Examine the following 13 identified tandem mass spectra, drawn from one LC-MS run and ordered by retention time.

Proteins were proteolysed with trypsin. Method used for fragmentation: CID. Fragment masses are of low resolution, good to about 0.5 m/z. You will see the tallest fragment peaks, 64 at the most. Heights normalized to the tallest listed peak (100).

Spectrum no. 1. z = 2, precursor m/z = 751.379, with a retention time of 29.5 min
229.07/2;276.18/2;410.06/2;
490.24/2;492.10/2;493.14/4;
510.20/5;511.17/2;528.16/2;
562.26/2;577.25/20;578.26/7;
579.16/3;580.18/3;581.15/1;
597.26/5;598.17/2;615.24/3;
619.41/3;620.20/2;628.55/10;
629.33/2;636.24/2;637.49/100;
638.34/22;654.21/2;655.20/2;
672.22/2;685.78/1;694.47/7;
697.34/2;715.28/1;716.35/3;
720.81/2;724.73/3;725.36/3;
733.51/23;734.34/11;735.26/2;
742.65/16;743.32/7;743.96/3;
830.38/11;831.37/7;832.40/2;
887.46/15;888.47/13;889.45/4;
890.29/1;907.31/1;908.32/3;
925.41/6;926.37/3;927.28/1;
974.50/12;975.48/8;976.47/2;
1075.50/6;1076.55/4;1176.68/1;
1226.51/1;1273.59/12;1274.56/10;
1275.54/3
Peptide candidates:
- NNPTTSGPGVSTLEK (prob. 99%)
Interpreted peaks:
276.18  y2
490.24  y4
577.25  y5
733.51  y7
830.38  y8
887.46  y9
974.50  y10
1075.50  y11
1273.59  y13
637.49  y13(2+)
694.47  y14(2+)
229.07  b2
528.16  b5
615.24  b6
672.22  b7
925.41  b10
716.35  y7-NH3
628.55  y13-H2O(2+)
410.06  b4-NH3
510.20  b5-H2O
597.26  b6-H2O
654.21  b7-H2O
655.20  b7-NH3
908.32  b10-NH3
742.65  prec-H2O(2+)
578.26  y5 13C
734.34  y7 13C
831.37  y8 13C
926.37  b10 13C
975.48  y10 13C
1076.55  y11 13C
1274.56  y13 13C

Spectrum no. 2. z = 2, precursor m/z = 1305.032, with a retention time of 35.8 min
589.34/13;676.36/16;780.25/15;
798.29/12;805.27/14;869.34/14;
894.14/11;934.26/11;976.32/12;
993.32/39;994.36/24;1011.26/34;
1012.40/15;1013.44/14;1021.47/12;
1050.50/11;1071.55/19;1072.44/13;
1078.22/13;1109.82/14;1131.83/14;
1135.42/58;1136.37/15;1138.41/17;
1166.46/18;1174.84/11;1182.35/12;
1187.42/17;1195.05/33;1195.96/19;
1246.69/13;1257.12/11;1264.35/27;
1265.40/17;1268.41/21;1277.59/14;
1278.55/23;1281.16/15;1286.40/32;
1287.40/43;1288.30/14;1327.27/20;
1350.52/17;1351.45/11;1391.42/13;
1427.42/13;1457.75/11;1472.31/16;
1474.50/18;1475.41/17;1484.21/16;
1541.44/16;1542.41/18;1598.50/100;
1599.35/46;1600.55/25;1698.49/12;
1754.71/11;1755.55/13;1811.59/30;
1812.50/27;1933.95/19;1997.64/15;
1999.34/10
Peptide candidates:
- YGGGGYGGEGGVGGGYEGGSEESSEEPK (prob. 99%)
Interpreted peaks:
805.27  y7
934.26  y8
1078.22  y10
1135.42  y11
1264.35  y12
1427.42  y13
1541.44  y15
1598.50  y16
1754.71  y18
1811.59  y19
1997.64  y21
1166.46  y25(2+)
1195.05  y26(2+)
798.29  b9
1011.26  b12
1182.35  b15
1474.50  b17
780.25  b9-H2O
894.14  b11-H2O
993.32  b12-H2O
994.36  b12-H2O 13C
1012.40  b12 13C
1136.37  y11 13C
1265.40  y12 13C
1475.41  b17 13C
1542.41  y15 13C
1599.35  y16 13C
1755.55  y18 13C
1812.50  y19 13C

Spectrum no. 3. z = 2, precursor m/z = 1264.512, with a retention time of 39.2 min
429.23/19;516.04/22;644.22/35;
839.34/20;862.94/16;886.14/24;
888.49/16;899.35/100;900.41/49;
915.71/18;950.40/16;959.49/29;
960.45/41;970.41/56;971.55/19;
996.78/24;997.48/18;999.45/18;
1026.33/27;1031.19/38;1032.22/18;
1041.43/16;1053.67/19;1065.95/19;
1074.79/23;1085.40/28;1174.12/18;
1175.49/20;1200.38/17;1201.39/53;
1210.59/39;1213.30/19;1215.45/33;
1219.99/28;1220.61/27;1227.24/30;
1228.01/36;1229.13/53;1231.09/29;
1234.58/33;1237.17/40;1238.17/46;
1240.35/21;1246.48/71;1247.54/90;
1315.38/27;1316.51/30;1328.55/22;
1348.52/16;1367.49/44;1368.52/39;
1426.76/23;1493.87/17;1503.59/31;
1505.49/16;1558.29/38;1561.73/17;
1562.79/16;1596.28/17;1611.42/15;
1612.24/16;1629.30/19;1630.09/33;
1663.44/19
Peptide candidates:
- MYQGAGGDMGGAMDDDGPSAGASGAGPK (prob. 90%)
Interpreted peaks:
429.23  y5
516.04  y6
644.22  y8
899.35  y11
1503.59  y17
1053.67  y25(2+)
1227.24  b13
1629.30  b17
950.40  b10-H2O
1611.42  b17-H2O
900.41  y11 13C
1612.24  b17-H2O 13C

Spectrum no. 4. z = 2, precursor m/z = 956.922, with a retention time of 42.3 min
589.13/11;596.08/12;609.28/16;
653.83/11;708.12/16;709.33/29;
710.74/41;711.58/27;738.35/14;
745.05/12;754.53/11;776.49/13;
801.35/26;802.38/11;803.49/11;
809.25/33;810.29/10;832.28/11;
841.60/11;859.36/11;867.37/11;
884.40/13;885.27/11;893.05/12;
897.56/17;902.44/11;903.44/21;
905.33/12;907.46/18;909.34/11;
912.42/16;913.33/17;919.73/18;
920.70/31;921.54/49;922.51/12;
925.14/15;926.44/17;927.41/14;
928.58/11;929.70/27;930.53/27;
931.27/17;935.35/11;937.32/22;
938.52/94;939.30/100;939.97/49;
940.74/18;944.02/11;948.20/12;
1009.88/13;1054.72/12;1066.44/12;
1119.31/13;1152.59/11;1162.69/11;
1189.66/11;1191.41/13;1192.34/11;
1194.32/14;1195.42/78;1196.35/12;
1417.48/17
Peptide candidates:
- [Gln->pyro-Glu]-QMYSPEQEKAEYEAAR (prob. 99%)
Interpreted peaks:
609.28  y5
738.35  y6
809.25  y7
937.32  y8
1066.44  y9
710.74  y12(2+)
754.53  y13(2+)
948.20  prec-H2O(2+)
810.29  y7 13C

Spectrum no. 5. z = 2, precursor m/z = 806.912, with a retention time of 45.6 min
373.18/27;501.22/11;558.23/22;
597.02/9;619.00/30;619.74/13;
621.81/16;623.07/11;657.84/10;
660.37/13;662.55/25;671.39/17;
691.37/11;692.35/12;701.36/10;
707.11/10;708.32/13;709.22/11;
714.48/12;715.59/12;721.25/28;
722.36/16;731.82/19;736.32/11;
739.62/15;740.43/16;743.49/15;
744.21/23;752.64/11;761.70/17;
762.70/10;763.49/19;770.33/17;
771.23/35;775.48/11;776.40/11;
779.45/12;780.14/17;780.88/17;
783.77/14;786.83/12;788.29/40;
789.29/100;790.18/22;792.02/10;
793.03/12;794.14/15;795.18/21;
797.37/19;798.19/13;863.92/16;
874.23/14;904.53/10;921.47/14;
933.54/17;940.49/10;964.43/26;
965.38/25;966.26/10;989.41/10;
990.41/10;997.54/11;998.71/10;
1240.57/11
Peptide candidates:
- LVFSSSATVYGQPEK (prob. 98%)
Interpreted peaks:
373.18  y3
501.22  y4
558.23  y5
721.25  y6
921.47  y8
692.35  b7
1240.57  b12
722.36  y6 13C

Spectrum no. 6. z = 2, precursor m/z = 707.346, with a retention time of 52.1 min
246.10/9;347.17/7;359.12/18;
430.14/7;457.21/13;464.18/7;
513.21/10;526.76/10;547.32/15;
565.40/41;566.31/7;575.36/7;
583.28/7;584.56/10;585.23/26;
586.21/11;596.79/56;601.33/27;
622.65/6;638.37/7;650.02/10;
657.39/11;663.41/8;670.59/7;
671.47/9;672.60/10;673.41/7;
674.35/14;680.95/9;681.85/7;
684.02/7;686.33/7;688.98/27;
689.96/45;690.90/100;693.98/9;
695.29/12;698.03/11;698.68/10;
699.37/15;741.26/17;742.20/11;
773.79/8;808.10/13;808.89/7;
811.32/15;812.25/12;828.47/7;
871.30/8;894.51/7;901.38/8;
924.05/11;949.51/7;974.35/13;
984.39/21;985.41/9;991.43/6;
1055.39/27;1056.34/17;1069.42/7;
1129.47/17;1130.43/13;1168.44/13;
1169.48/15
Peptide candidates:
- NMLANEGVGAFYK (prob. 99%)
Interpreted peaks:
457.21  y3
585.23  y5
741.26  y7
984.39  y9
1055.39  y10
1168.44  y11
246.10  b2
359.12  b3
430.14  b4
811.32  b8-H2O
586.21  y5 13C
985.41  y9 13C
1056.34  y10 13C

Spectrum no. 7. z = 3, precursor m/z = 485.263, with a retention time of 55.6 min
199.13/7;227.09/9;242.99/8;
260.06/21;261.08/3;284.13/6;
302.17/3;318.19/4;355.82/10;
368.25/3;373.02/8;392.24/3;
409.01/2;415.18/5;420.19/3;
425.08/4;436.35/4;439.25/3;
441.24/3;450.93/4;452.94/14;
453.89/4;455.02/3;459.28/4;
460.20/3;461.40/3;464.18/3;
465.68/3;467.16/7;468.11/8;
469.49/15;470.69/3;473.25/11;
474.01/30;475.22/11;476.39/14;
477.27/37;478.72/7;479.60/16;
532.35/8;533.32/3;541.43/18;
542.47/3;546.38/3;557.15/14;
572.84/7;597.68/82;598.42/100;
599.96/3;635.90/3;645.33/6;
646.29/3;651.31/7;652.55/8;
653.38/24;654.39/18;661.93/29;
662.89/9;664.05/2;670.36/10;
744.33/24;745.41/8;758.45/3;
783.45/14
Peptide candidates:
- MQLEIELHALEK (prob. 95%)
- MQLEIEIHALEK (prob. 5%)
Interpreted peaks (first sequence):
355.82  y6(2+)
477.27  y8(2+)
541.43  y9(2+)
597.68  y10(2+)
661.93  y11(2+)
260.06  b2
744.33  b6
479.60  prec-H2O(3+)
745.41  b6 13C

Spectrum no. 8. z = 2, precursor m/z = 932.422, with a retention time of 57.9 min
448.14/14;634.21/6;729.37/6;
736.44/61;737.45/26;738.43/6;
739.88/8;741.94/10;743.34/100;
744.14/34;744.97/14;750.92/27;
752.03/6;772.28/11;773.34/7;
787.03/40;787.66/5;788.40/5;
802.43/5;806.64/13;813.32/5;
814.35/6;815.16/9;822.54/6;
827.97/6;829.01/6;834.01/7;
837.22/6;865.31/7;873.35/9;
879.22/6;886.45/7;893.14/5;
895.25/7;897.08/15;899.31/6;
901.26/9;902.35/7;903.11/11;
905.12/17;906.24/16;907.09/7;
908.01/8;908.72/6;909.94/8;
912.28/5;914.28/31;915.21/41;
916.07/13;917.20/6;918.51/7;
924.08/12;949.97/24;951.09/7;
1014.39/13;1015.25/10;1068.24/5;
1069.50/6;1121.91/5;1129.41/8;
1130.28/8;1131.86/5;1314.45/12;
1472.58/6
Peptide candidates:
- SFEWGQDLESHEMLR (prob. 90%)
Interpreted peaks:
772.28  y6
901.26  y7
1014.39  y8
1129.41  y9
1314.45  y11
750.92  y12(2+)
815.16  y13(2+)
741.94  y12-H2O(2+)
773.34  y6 13C
1015.25  y8 13C

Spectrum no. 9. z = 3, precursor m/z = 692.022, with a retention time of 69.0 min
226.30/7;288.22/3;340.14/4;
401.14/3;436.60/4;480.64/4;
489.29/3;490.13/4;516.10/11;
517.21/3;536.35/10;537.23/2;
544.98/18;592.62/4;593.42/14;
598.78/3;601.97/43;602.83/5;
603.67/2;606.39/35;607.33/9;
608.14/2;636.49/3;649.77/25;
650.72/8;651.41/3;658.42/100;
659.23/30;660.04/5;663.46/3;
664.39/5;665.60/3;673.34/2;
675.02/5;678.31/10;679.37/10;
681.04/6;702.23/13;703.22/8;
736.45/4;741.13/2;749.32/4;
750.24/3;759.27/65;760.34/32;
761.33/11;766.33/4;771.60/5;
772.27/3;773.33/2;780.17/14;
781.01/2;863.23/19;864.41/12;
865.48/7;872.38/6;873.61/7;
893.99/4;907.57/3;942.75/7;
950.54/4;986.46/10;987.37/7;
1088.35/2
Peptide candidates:
- ATYHLYNPQNIGWDLLR (prob. 99%)
Interpreted peaks:
288.22  y2
401.14  y3
516.10  y4
702.23  y5
759.27  y6
872.38  y7
436.60  y7(2+)
986.46  y8
606.39  y10(2+)
663.46  y11(2+)
749.32  b6
863.23  b7
480.64  b8(2+)
1088.35  b9
544.98  b9(2+)
601.97  b10(2+)
658.42  b11(2+)
780.17  b13(2+)
893.99  b15(2+)
649.77  b11-NH3(2+) or b11-H2O(2+)
678.31  b12-NH3(2+) or b12-H2O(2+)
517.21  y4 13C
750.24  b6 13C
760.34  y6 13C
864.41  b7 13C
987.37  y8 13C

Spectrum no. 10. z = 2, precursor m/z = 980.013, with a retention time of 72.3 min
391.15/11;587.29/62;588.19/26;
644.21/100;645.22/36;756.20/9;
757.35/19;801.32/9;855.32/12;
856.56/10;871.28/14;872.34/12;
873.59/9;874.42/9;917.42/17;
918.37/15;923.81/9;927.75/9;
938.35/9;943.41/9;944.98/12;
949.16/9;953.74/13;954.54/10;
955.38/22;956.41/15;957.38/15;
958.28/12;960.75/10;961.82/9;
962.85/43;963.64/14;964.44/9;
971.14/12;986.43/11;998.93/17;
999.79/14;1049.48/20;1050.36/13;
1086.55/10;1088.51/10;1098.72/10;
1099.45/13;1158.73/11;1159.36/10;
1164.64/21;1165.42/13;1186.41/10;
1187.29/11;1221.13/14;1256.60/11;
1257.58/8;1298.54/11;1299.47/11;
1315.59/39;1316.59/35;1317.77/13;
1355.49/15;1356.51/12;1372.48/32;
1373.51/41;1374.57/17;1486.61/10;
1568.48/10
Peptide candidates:
- IFNVLGETVDNLGPVDTR (prob. 99%)
Interpreted peaks:
391.15  y3
757.35  y7
871.28  y8
986.43  y9
1186.41  y11
1315.59  y12
1372.48  y13
874.42  b8
1088.51  b10
756.20  b7-NH3
955.38  b9-H2O
587.29  y5 or b5
644.21  y6 or b6
1298.54  b12-NH3 or y12-NH3
1355.49  b13-NH3 or y13-NH3
971.14  prec-H2O(2+)
1316.59  y12 13C

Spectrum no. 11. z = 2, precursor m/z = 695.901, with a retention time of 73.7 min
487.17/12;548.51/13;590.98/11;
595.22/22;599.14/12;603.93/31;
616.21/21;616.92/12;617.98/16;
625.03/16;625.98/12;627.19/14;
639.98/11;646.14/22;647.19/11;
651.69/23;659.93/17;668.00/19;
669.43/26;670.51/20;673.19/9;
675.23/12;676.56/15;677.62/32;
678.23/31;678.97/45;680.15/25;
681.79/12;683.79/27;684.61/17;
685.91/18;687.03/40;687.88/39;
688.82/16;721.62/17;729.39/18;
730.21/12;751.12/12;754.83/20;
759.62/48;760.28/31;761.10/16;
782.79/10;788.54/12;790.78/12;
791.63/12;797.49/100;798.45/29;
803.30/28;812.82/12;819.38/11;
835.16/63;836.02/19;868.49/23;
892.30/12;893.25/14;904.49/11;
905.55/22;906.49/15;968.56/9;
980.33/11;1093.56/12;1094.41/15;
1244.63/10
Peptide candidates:
- LAINSYLEQLVK (prob. 90%)
Interpreted peaks:
487.17  y4
616.21  y5
729.39  y6
1093.56  y9
603.93  y10(2+)
904.49  b8
1244.63  b11
687.03  prec-H2O(2+)

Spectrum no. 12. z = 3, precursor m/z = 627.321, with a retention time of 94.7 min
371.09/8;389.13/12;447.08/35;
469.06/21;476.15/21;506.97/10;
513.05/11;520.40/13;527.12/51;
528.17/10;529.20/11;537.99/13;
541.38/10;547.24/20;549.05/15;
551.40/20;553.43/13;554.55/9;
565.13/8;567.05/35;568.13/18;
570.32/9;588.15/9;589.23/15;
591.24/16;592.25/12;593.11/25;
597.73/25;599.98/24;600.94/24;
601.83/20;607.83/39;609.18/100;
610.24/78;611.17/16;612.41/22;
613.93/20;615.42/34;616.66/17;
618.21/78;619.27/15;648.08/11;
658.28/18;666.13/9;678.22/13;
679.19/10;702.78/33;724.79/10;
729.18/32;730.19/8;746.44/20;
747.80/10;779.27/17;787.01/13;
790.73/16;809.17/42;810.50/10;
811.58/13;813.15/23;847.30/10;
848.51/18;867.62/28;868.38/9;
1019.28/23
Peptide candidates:
- DAINVEQAFLTMASEIK (prob. 90%)
Interpreted peaks:
389.13  y3
476.15  y4
547.24  y5
678.22  y6
779.27  y7
447.08  y8(2+)
520.40  y9(2+)
551.40  b10(2+)
702.78  b13(2+)
746.44  b14(2+)
867.62  b16(2+)

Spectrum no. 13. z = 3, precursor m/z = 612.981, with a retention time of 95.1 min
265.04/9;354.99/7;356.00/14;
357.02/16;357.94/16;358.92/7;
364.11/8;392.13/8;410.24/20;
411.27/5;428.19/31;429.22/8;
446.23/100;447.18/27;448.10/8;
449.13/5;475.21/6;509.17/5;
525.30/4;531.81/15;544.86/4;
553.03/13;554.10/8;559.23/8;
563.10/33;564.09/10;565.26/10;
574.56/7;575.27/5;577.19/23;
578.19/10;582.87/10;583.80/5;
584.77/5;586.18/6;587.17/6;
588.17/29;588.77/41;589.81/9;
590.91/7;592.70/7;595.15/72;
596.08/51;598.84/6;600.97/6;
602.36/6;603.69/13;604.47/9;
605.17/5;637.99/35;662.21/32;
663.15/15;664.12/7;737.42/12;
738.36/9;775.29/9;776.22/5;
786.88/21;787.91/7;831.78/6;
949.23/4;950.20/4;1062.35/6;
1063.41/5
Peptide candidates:
- TYVPEMVELLVDC[Carbamidomethyl]LR (prob. 90%)
Interpreted peaks:
563.10  y4
662.21  y5
559.23  y9(2+)
737.42  y12(2+)
786.88  y13(2+)
265.04  b2
364.11  b3
475.21  b8(2+)
1062.35  b9
531.81  b9(2+)
588.77  b10(2+)
637.99  b11(2+)
775.29  y6 or b13(2+)
564.09  y4 13C
663.15  y5 13C